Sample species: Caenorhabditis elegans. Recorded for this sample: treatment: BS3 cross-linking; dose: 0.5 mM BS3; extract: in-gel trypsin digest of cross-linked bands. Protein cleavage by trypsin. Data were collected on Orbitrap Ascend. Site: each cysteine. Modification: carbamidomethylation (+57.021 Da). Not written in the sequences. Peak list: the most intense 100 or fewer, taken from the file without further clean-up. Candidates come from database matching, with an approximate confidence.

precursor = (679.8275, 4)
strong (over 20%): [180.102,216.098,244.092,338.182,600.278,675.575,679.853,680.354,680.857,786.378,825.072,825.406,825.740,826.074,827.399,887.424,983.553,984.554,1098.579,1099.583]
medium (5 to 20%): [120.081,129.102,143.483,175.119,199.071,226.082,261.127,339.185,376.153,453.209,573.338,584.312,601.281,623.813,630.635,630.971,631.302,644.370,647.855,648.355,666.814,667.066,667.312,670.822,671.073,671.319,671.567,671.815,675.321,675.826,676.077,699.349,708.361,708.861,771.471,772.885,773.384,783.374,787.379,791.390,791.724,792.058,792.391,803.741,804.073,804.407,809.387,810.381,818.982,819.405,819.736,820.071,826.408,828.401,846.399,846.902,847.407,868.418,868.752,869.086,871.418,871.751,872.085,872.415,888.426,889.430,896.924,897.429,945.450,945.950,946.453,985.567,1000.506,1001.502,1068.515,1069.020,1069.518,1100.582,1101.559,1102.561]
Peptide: NETGRPATPTM[+15.9949]EADKTLTSVFDYR (confident)
Formula: C115H182N32O42S
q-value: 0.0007
Precursor neutral mass: 2715.281 Da
Fragment ions: 120.08 imm. F, 175.12 y1, 216.10 a2, 226.08 b2-H2O, 244.09 b2, 338.18 y2, 339.19 y2 M+1, 453.21 y3, 600.28 y4, 601.28 y4 M+1, 630.64 y16 3+, 630.97 y16 3+ M+1, 631.30 y16 3+ M+2, 675.32 prec-H2O 4+, 675.58 prec-NH3 4+, 675.83 prec-NH3 4+ M+1, 676.08 prec-NH3 4+ M+2, 699.35 y5, 708.36 y12 2+, 708.86 y12 2+ M+1, 772.89 y13 2+, 773.38 y13 2+ M+1, 786.38 y6, 787.38 y6 M+1, 791.39 y21 3+, 791.72 y21 3+ M+1, 792.06 y21 3+ M+2, 792.39 y21 3+ M+3, 809.39 b8-H2O, 810.38 b8-NH3, 825.07 y22 3+, 825.41 y22 3+ M+1, 825.74 y22 3+ M+2, 826.07 y22 3+ M+3, 827.40 b8, 828.40 b8 M+1, 846.40 y14 2+, 846.90 y14 2+ M+1, 847.41 y14 2+ M+2, 887.42 y7, 888.43 y7 M+1, 889.43 y7 M+2, 896.92 y15 2+, 897.43 y15 2+ M+1, 945.45 y16 2+, 945.95 y16 2+ M+1, 946.45 y16 2+ M+2, 1000.51 y8, 1001.50 y8 M+1, 1101.56 y9, 1102.56 y9 M+1